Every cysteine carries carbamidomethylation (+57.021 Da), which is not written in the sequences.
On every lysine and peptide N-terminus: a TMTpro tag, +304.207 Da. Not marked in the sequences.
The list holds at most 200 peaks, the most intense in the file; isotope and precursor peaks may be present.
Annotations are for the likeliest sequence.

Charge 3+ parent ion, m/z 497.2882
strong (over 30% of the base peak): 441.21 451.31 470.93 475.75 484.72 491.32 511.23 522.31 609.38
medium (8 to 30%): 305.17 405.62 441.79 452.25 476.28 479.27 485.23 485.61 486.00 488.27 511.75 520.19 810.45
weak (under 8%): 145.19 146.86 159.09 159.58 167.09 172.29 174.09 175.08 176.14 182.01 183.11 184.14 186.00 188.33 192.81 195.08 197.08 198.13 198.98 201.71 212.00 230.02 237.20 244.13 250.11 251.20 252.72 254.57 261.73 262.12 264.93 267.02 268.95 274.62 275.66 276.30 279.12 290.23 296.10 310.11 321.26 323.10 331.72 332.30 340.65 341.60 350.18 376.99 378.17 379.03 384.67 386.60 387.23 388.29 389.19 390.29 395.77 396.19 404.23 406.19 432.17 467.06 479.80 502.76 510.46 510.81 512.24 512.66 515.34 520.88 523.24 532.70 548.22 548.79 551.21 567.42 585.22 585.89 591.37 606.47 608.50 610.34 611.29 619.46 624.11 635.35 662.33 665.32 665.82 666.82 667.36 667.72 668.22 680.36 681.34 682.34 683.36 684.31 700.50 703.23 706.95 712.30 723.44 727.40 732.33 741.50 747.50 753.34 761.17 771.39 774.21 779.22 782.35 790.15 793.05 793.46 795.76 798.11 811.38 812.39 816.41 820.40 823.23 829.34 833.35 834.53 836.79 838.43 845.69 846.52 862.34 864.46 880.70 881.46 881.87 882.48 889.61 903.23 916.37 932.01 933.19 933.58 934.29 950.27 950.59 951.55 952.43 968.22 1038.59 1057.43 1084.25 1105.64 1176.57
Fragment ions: 451.31 y1 +K | 522.31 y2 +A | 609.38 y3 +S | 305.17 y3++ | 680.36 y4 +A | 340.65 y4++ | 404.23 b1 +V | 567.42 b2 +Y | 682.34 b3 +D | 810.45 b4 +Q | 405.62 b4++ | 881.46 b5 +A | 441.21 b5++ | 484.72 b6++ +S | 520.19 b7++ +A | 591.37 y3-H2O | 662.33 y4-H2O | 331.72 y4-H2O++ | 395.77 y5-H2O++ | 432.17 b5-H2O++ | 475.75 b6-H2O++ | 511.23 b7-H2O++ | 491.32 precursor-H2O+++ | 452.25 y1 isotope | 523.24 y2 isotope | 610.34 y3 isotope | 681.34 y4 isotope | 683.36 b3 isotope | 811.38 b4 isotope
Sequences that fit:
- VYDQASAK (99%)
Modifications: only the fixed ones
Molecular formula: C54[13C]14H110N12[15N]4O20
Share of listed intensity explained: 63%
Backbone bonds with an ion: 7 of 7
Taxon: Streptomyces formicae
Measured neutral mass: 1488.843 Da
Order not shown by the fragments: none

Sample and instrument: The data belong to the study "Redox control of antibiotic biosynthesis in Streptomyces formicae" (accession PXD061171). The biological material was derived from Streptomyces formicae. Sample details: material: whole-cell biomass; medium: SFM agar; time: 5 days growth. The digesting enzyme was trypsin. Acquired on Orbitrap Eclipse with CID. Fragment tolerance: 0.5 m/z.